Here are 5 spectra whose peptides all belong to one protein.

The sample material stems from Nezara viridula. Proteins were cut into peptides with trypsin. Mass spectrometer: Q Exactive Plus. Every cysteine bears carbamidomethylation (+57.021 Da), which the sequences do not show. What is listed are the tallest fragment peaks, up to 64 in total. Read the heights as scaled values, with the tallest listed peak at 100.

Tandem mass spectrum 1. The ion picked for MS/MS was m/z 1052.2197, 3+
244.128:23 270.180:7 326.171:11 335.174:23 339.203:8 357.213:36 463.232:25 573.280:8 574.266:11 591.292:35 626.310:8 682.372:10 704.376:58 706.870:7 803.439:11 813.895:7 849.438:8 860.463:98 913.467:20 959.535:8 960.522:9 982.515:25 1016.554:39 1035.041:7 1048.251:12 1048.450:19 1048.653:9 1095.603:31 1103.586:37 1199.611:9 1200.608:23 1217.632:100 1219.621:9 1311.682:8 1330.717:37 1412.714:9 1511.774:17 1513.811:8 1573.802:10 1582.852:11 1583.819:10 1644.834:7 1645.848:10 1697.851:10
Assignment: DKIPEVTQALSETVANQINSGVGVIQQGMK (0.99)
Assignments:
244.128 23 b2
270.180 7 internal-GVI
326.171 11 internal-PEV
335.174 23 y3
339.203 8 b3-H2O
357.213 36 b3
463.232 25 y4
573.280 8 unassigned
574.266 11 y5-NH3
591.292 35 y5
626.310 8 internal-PEVTQA
682.372 10 b6
704.376 58 y6
706.870 7 b13++
803.439 11 y7
813.895 7 unassigned
849.438 8 unassigned
860.463 98 y8
913.467 20 y18-H2O++
959.535 8 y9
960.522 9 b18-H2O++
982.515 25 b9
1016.554 39 y10
1035.041 7 unassigned
1048.251 12 unassigned
1048.450 19 unassigned
1048.653 9 unassigned
1095.603 31 b10
1103.586 37 y11
1199.611 9 y12-H2O
1200.608 23 y12-NH3
1217.632 100 y12
1219.621 9 unassigned
1311.682 8 b12
1330.717 37 y13
1412.714 9 b13
1511.774 17 b14
1513.811 8 unassigned
1573.802 10 unassigned
1582.852 11 b15
1583.819 10 unassigned
1644.834 7 unassigned
1645.848 10 unassigned
1697.851 10 unassigned

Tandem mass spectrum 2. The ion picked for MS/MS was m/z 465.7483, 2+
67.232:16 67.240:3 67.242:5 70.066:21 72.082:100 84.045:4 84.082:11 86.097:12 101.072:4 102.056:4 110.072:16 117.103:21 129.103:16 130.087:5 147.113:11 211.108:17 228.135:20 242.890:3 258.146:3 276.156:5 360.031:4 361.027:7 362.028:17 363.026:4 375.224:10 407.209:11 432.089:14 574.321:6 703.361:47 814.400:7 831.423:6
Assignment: VQEAQVEK (0.99)
Assignments:
67.232 16 unassigned
67.240 3 unassigned
67.242 5 unassigned
70.066 21 unassigned
72.082 100 imm. V
84.045 4 imm. E-H2O
84.082 11 imm. K-NH3
86.097 12 unassigned
101.072 4 imm. Q
102.056 4 imm. E
110.072 16 unassigned
117.103 21 unassigned
129.103 16 y1-H2O
130.087 5 y1-NH3
147.113 11 y1
211.108 17 b2-NH3
228.135 20 b2
242.890 3 unassigned
258.146 3 y2-H2O
276.156 5 y2
360.031 4 unassigned
361.027 7 unassigned
362.028 17 unassigned
363.026 4 unassigned
375.224 10 y3
407.209 11 y7-H2O++
432.089 14 unassigned
574.321 6 y5
703.361 47 y6
814.400 7 y7-NH3
831.423 6 y7

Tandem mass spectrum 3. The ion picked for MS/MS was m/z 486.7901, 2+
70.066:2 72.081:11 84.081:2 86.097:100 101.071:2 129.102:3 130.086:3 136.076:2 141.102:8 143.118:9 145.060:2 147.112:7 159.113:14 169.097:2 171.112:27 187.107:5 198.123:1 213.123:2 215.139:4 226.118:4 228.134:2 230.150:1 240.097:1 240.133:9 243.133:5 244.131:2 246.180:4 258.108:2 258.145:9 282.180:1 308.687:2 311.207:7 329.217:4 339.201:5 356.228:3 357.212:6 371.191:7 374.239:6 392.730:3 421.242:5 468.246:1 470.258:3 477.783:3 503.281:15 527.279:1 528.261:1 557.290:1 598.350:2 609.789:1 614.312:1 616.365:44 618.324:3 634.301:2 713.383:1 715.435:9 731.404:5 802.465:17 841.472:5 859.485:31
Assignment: LGSVLEQVK (0.99)
Assignments:
70.066 2 unassigned
72.081 11 imm. V
84.081 2 imm. K-NH3
86.097 100 imm. L/I
101.071 2 imm. Q
129.102 3 y1-H2O
130.086 3 y1-NH3
136.076 2 unassigned
141.102 8 unassigned
143.118 9 a2
145.060 2 internal-GS
147.112 7 y1
159.113 14 internal-SV-CO
169.097 2 internal-SV-H2O
171.112 27 b2
187.107 5 internal-SV
198.123 1 unassigned
213.123 2 unassigned
215.139 4 internal-LE-CO
226.118 4 unassigned
228.134 2 internal-QV
230.150 1 a3
240.097 1 internal-EQ-H2O
240.133 9 b3-H2O
243.133 5 internal-LE
244.131 2 unassigned
246.180 4 y2
258.108 2 internal-EQ
258.145 9 b3
282.180 1 unassigned
308.687 2 y5++
311.207 7 unassigned
329.217 4 a4
339.201 5 b4-H2O
356.228 3 y3-H2O
357.212 6 b4
371.191 7 internal-LEQ
374.239 6 y3
392.730 3 y7-H2O++
421.242 5 y8-H2O++
468.246 1 unassigned
470.258 3 internal-VLEQ
477.783 3 prec-H2O++
503.281 15 y4
527.279 1 unassigned
528.261 1 unassigned
557.290 1 unassigned
598.350 2 y5-H2O
609.789 1 unassigned
614.312 1 unassigned
616.365 44 y5
618.324 3 unassigned
634.301 2 unassigned
713.383 1 unassigned
715.435 9 y6
731.404 5 unassigned
802.465 17 y7
841.472 5 y8-H2O
859.485 31 y8

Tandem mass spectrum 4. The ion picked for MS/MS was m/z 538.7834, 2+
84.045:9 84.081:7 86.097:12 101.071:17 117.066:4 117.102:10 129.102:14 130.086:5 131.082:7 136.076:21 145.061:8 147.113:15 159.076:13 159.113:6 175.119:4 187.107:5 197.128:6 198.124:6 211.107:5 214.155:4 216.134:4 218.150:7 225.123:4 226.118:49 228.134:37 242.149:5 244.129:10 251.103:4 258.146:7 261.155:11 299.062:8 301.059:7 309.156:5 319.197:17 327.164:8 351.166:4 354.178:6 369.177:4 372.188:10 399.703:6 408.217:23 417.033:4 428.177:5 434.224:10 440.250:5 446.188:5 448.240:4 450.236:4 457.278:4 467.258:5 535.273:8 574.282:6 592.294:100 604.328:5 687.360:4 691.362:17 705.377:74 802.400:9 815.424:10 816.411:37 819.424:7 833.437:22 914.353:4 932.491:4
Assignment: GSVQLGTDTAK (0.99)
Assignments:
84.045 9 imm. Q-NH3
84.081 7 imm. K-NH3
86.097 12 imm. L/I
101.071 17 imm. Q
117.066 4 a2
117.102 10 unassigned
129.102 14 y1-H2O
130.086 5 y1-NH3
131.082 7 internal-GT-CO
136.076 21 unassigned
145.061 8 b2
147.113 15 y1
159.076 13 internal-GT
159.113 6 internal-SV-CO
175.119 4 unassigned
187.107 5 internal-SV
197.128 6 unassigned
198.124 6 unassigned
211.107 5 unassigned
214.155 4 internal-QL-CO
216.134 4 a3
218.150 7 y2
225.123 4 unassigned
226.118 49 b3-H2O
228.134 37 internal-VQ
242.149 5 internal-QL
244.129 10 b3
251.103 4 unassigned
258.146 7 unassigned
261.155 11 unassigned
299.062 8 unassigned
301.059 7 unassigned
309.156 5 unassigned
319.197 17 y3
327.164 8 unassigned
351.166 4 unassigned
354.178 6 b4-H2O
369.177 4 unassigned
372.188 10 b4
399.703 6 unassigned
408.217 23 y8-H2O++
417.033 4 unassigned
428.177 5 unassigned
434.224 10 y4
440.250 5 unassigned
446.188 5 unassigned
448.240 4 unassigned
450.236 4 unassigned
457.278 4 unassigned
467.258 5 b5-H2O
535.273 8 y5
574.282 6 y6-H2O
592.294 100 y6
604.328 5 unassigned
687.360 4 y7-H2O
691.362 17 unassigned
705.377 74 y7
802.400 9 unassigned
815.424 10 y8-H2O
816.411 37 y8-NH3
819.424 7 unassigned
833.437 22 y8
914.353 4 unassigned
932.491 4 unassigned

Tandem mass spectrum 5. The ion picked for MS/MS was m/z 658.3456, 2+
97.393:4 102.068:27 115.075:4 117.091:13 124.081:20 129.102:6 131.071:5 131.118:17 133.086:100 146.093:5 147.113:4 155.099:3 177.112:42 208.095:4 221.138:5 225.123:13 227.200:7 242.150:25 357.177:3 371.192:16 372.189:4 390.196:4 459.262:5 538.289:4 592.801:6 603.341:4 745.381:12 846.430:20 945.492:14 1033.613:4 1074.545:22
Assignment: IQEVTGQAVENK (0.99)
Assignments:
97.393 4 unassigned
102.068 27 unassigned
115.075 4 unassigned
117.091 13 unassigned
124.081 20 unassigned
129.102 6 y1-H2O
131.071 5 unassigned
131.118 17 unassigned
133.086 100 unassigned
146.093 5 unassigned
147.113 4 y1
155.099 3 unassigned
177.112 42 unassigned
208.095 4 unassigned
221.138 5 unassigned
225.123 13 b2-NH3
227.200 7 unassigned
242.150 25 b2
357.177 3 internal-QEV
371.192 16 b3
372.189 4 y3-H2O
390.196 4 y3
459.262 5 unassigned
538.289 4 unassigned
592.801 6 y11-H2O++
603.341 4 unassigned
745.381 12 y7
846.430 20 y8
945.492 14 y9
1033.613 4 unassigned
1074.545 22 y10

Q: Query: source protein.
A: Neuropeptide (NEZAVI_LOCUS15768, A0A9P0MZJ6).

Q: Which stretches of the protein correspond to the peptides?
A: IQEVTGQAVENK (112-123), LGSVLEQVK (221-229), VQEAQVEK (235-242), DKIPEVTQALSETVANQINSGVGVIQQGMK (266-295), GSVQLGTDTAK (376-386).

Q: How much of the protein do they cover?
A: 17% of the protein: 70 of 402 residues.